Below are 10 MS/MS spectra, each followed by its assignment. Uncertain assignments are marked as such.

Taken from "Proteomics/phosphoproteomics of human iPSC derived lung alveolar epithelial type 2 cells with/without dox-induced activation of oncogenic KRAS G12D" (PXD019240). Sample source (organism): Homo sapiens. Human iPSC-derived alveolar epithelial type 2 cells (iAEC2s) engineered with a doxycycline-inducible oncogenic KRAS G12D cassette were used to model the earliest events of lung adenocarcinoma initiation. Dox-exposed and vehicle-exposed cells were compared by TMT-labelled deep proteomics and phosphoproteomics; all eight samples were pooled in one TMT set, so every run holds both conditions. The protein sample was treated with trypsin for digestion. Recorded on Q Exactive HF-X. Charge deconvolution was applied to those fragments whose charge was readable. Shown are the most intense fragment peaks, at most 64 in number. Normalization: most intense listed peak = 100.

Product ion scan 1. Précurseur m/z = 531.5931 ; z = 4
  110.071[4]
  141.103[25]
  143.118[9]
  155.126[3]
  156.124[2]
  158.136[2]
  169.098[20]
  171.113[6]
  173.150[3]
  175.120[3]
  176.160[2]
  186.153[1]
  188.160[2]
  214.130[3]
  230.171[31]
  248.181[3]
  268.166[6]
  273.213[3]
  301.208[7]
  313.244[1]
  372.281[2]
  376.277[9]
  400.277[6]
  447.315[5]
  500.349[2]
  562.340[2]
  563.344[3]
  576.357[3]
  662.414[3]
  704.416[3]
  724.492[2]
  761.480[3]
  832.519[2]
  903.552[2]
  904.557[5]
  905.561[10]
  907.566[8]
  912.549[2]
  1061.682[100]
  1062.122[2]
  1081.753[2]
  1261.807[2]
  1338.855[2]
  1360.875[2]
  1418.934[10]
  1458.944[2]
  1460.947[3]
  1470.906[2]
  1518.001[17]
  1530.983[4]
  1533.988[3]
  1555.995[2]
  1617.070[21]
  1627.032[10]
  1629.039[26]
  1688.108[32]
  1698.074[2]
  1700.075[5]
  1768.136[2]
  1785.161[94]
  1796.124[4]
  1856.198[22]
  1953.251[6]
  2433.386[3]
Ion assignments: 1061.68: y5, 1785.16: y10, 1688.11: y9, 230.17: cleaved tag, 141.10: int AP-CO, 1856.20: y11, 1617.07: y8, 169.10: int AP, 1518.00: y7, 1418.93: y6, 143.12: a2, 376.28: y1, 171.11: b2, 1953.25: y12, 268.17: b3, 447.32: y2, 1530.98: b11-NH3, 704.42: y4, 576.36: y3, 1768.14: y10-NH3, 724.49: int PAVVK(tmt), 1081.75: int PAVVK(tmt)K(tmt)
Suggested sequence: VAPAPAVVK(tmt)K(tmt)QEAK(tmt), probability 99%
Molecular formula: C89[13C]12H174N21[15N]3O24
Measured neutral mass: 2122.343 Da

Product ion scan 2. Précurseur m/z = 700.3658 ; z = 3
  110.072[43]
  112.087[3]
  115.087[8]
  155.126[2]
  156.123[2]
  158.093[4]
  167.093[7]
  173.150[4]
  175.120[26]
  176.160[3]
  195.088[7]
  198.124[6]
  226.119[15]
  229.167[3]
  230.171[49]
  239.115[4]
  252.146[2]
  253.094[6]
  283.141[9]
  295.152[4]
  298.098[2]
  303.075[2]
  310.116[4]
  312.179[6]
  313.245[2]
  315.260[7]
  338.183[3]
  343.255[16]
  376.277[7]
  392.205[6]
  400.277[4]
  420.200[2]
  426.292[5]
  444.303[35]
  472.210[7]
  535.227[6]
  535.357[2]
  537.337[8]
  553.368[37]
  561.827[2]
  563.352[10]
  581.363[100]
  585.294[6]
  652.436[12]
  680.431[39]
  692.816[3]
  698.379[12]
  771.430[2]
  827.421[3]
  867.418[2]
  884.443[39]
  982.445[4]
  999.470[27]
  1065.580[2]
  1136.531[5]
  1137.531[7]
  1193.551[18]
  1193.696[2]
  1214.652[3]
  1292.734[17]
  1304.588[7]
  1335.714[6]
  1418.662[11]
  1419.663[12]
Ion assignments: 581.36: b3, 230.17: cleaved tag, 110.07: H immonium, 884.44: y7, 680.43: b4, 553.37: a3, 444.30: b2, 999.47: y8, 175.12: y1, 1193.55: y10, 343.26: b1, 226.12: int PQ, 1419.66: y12 13C, 652.44: a4, 698.38: y5, 1418.66: y12, 563.35: b3-H2O, 283.14: int PQG, 472.21: y3, 167.09: int GH-CO, 1304.59: y11-NH3, 195.09: int GH, 315.26: a1, 1137.53: y9 13C, 585.29: y4, 312.18: y2, 535.23: int PQGHD, 253.09: int HD, 198.12: int PQ-CO, 426.29: b2-H2O, 1136.53: y9, 295.15: y2-NH3, 310.12: int GHD, 158.09: y1-NH3, 239.12: int TH, 982.45: y8-NH3, 827.42: y6, 112.09: R-NH3 immonium, 1214.65: b9, 338.18: int THV, 420.20: int PQGH, 298.10: int C(cam)H, 867.42: y7-NH3
Suggested sequence: (tmt)-LTHVPQGHDGELLC(cam)HR isolated at M+1, probability 99%
Molecular formula: C87[13C]4H145N28[15N]O26S
Measured neutral mass: 2098.076 Da (M+1 peak)

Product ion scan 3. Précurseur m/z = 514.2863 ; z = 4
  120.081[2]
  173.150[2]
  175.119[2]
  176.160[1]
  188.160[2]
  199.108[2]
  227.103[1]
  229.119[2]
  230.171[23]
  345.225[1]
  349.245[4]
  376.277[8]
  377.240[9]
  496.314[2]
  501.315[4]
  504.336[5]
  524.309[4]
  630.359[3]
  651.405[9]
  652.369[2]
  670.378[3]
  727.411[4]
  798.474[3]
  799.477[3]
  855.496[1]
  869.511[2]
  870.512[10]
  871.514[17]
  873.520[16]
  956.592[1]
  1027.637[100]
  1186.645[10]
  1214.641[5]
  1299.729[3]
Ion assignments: 230.17: cleaved tag, 1186.65: a8, 1214.64: b8, 727.41: y7, 501.32: y5, 630.36: y6, 175.12: y1, 120.08: F immonium, 345.23: y3
Suggested sequence: DDK(tmt)ERPPFIPEGVVAR, probability 90%
Molecular formula: C89[13C]4H149N24[15N]O27
Measured neutral mass: 2053.116 Da

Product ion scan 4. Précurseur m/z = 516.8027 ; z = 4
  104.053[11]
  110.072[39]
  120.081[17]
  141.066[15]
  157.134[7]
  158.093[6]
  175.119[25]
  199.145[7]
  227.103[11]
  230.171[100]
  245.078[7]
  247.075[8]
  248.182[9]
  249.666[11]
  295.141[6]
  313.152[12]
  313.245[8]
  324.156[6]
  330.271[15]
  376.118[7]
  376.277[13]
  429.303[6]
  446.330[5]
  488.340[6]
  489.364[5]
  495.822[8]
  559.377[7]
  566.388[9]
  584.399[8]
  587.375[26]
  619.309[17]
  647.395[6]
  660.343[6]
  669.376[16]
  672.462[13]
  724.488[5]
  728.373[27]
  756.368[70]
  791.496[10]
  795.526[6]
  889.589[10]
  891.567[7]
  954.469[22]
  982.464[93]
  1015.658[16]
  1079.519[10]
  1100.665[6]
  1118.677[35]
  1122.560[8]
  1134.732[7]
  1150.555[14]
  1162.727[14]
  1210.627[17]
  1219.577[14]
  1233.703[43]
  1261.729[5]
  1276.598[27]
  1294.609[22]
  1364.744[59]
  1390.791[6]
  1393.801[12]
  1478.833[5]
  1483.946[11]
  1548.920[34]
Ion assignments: 230.17: cleaved tag, 1364.74: y10, 1233.70: y9, 1118.68: y8, 587.38: b4, 175.12: y1, 141.07: b2-H2O, 249.67: b3-H2O^2+, 104.05: M immonium, 791.50: y5, 376.12: int MDE, 559.38: a4, 1100.67: y8-H2O, 488.34: a3, 158.09: y1-NH3
Suggested sequence: GTK(tmt)ALMDEVVK(tmt)ATSR, probability 80%
Measured neutral mass: 2063.182 Da

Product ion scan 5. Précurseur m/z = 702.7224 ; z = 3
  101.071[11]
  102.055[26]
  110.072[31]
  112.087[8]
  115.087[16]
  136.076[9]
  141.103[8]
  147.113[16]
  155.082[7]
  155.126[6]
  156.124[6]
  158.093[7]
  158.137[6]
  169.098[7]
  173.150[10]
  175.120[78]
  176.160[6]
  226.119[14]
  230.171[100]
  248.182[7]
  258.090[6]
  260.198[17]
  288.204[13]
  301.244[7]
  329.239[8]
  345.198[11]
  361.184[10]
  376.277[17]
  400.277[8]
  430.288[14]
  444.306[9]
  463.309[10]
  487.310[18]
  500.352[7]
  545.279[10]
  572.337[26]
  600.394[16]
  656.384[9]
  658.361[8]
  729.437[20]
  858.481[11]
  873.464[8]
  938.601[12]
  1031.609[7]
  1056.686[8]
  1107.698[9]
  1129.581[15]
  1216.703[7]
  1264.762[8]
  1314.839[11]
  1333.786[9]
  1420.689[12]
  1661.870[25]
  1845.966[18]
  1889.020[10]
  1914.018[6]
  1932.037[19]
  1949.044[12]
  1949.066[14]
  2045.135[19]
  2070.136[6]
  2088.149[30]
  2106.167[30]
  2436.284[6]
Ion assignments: 230.17: cleaved tag, 175.12: y1, 102.06: E immonium, 1661.87: b11, 345.20: b1, 545.28: b3, 444.31: y3, 658.36: b4, 112.09: R-NH3 immonium, 158.09: y1-NH3, 1914.02: b13-NH3
Suggested sequence: (tmt)-DAELVDK(tmt)SETDLRR isolated at M+1, probability 40%
Measured neutral mass: 2105.145 Da (M+1 peak)

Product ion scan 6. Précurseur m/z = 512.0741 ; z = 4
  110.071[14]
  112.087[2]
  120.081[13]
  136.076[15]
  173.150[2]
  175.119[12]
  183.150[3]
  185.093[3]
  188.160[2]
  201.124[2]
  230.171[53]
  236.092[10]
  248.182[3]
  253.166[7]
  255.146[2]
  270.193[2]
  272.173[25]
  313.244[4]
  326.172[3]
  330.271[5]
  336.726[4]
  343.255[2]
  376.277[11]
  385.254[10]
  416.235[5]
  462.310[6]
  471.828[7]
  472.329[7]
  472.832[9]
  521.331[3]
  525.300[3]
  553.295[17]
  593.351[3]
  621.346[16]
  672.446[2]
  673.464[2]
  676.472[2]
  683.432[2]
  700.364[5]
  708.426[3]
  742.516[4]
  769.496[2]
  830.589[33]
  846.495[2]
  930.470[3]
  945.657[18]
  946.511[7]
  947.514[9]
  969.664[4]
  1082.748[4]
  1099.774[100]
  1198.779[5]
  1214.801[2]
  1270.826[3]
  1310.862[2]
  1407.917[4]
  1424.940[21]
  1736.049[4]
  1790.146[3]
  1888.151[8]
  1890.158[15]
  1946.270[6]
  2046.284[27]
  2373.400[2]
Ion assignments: 1099.77: y5, 230.17: cleaved tag, 830.59: y3, 1424.94: y8, 621.35: b2, 136.08: Y immonium, 376.28: y1, 946.51: b5, 1082.75: y5-NH3, 969.66: y4-NH3, 1407.92: y8-NH3, 593.35: a2, 326.17: int PLD, 1310.86: y7-NH3, 1214.80: y6, 112.09: R-NH3 immonium
Suggested sequence: (tmt)-YK(succ)PLDLRPK(tmt)K(tmt), probability 85%
Molecular formula: C87[13C]12H164N19[15N]3O23
Measured neutral mass: 2044.267 Da

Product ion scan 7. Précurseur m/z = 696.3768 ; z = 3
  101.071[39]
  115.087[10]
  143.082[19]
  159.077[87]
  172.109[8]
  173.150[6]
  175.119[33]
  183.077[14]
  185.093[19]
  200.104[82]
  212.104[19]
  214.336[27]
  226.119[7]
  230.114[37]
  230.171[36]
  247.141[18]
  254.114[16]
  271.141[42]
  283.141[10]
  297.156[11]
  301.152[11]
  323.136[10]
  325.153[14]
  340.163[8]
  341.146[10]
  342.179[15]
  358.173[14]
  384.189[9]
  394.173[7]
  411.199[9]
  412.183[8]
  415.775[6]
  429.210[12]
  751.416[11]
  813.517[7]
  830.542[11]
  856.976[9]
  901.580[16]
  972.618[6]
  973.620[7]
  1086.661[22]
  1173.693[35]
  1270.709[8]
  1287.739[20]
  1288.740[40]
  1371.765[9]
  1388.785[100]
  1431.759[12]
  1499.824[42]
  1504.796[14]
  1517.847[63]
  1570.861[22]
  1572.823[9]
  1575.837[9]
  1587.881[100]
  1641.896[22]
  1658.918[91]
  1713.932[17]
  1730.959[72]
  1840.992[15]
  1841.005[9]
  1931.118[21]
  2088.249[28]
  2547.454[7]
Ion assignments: 1587.88: y13, 1388.79: y11, 1658.92: y14, 159.08: b2, 200.10: int AQ, 1499.82: y12-NH3, 271.14: int AAQ, 101.07: Q immonium, 230.11: b3, 230.17: cleaved tag, 1173.69: y9, 175.12: y1, 1570.86: y13-NH3, 1086.66: y8, 1641.90: y14-NH3, 1287.74: y10, 212.10: b3-H2O, 143.08: int AA, 901.58: y6, 342.18: int AAQA, 1840.99: y16-NH3, 358.17: b4, 429.21: b5, 830.54: y5, 301.15: int AQT, 341.15: b4-NH3, 283.14: int AQT-H2O, 115.09: int AA-CO, 1371.77: y11-NH3, 411.20: b5-H2O, 856.98: y15-NH3^2+, 412.18: b5-NH3, 340.16: b4-H2O, 172.11: int AQ-CO, 1270.71: y10-NH3, 973.62: y7 13C, 813.52: y5-NH3, 415.78: y5^2+, 972.62: y7
Suggested sequence: SAAQAAAQTNSNAAGK(tmt)QLR, probability 99%
Molecular formula: C82[13C]4H148N29[15N]O30
Measured neutral mass: 2086.109 Da

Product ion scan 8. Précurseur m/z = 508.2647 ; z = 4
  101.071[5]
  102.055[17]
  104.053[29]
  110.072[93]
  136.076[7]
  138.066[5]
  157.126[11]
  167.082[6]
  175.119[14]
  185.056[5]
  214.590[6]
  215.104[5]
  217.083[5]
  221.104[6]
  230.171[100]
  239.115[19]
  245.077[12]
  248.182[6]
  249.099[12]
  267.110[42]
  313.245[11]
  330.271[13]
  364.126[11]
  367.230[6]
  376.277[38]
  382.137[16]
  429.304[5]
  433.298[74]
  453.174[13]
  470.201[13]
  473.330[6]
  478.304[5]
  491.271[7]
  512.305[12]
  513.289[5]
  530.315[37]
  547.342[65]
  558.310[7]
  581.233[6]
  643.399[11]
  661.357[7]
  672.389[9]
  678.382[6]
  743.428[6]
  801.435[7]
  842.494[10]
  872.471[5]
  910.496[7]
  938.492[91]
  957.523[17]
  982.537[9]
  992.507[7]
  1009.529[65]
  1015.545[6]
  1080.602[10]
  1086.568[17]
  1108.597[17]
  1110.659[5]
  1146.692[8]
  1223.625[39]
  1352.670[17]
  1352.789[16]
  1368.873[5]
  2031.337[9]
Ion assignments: 230.17: cleaved tag, 110.07: H immonium, 938.49: b6, 433.30: y2, 547.34: y3, 1009.53: b7, 267.11: b2, 1223.63: b9, 376.28: y1, 530.32: y3-NH3, 104.05: M immonium, 239.12: a2, 102.06: E immonium, 1108.60: b8, 1352.67: b10, 382.14: b3, 453.17: b4, 245.08: int ED, 249.10: b2-H2O, 643.40: int K(tmt)AVD, 364.13: b3-H2O, 1080.60: a8, 672.39: int DAQK(tmt), 910.50: a6, 992.51: b7-NH3, 661.36: y4-NH3, 678.38: y4, 581.23: b5, 101.07: Q immonium, 217.08: int ED-CO, 429.30: int K(tmt)A, 215.10: int VD
Suggested sequence: HEDAQK(tmt)AVDEMNGK(tmt), probability 99%
Molecular formula: C79[13C]8H142N22[15N]2O29S
Measured neutral mass: 2029.030 Da

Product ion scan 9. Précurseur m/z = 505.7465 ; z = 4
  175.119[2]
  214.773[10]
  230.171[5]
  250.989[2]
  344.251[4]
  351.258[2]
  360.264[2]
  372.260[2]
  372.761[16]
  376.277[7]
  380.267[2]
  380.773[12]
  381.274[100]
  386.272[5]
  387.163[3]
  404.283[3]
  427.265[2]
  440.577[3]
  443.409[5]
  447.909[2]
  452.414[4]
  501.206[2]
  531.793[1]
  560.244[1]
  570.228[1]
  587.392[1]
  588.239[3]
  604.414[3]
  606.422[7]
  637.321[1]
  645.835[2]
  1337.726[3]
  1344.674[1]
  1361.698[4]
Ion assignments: 230.17: cleaved tag, 1361.70: y10, 588.24: b5, 387.16: b3, 645.84: y9^2+, 175.12: y1, 501.21: b4, 1344.67: y10-NH3, 560.24: a5, 531.79: y7^2+, 570.23: b5-H2O, 637.32: y9-NH3^2+
Suggested sequence: RDDNSAANNSANEK(tmt)ER, probability 90%
Molecular formula: C75[13C]4H131N28[15N]O33
Measured neutral mass: 2018.957 Da

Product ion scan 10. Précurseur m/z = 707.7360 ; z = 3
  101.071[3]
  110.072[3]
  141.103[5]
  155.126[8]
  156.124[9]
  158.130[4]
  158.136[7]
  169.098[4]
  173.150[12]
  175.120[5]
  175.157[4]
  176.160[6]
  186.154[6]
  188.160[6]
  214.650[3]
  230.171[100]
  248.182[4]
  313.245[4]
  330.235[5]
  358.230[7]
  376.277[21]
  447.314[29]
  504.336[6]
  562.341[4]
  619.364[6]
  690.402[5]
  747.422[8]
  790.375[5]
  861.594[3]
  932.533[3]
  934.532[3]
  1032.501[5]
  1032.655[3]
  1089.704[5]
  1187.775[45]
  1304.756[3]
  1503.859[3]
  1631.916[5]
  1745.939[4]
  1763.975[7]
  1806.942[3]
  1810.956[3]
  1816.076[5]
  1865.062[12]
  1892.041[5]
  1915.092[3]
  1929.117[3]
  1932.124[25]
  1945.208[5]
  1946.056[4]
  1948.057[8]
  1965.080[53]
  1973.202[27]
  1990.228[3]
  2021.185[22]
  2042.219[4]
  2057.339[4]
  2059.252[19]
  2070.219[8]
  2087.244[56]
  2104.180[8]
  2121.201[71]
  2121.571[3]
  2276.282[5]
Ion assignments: 230.17: cleaved tag, 2121.20: precursor, 376.28: y1, 358.23: b1, 1763.98: y10, 504.34: y2, 1089.70: y4, 790.38: b5, 1032.50: b7, 330.24: a1, 1745.94: b10, 861.59: y3, 101.07: Q immonium
Suggested sequence: (tmt)-QSAC(cam)NLEK(succ)K(tmt)QK(tmt), probability 40%
Measured neutral mass: 2120.186 Da